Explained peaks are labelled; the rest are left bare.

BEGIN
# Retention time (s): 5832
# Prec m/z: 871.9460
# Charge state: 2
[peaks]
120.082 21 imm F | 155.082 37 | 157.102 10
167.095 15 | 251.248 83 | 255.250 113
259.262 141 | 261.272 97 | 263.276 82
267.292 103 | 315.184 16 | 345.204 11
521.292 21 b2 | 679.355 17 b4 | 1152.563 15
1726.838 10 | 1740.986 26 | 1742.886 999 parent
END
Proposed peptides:
- [TMTpro]-TDSAPGVFDSISSR (prob. 60%)
- other (prob. 40%)

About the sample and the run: The origin of the sample is Cricetulus griseus. The sample: run type: fraction series; strain: CHO-K1 GS; material: cells; extract: tryptic peptides, high pH reversed-phase fraction; fraction: fraction 2. Proteolytic enzyme: trypsin. The data come from timsTOF Pro.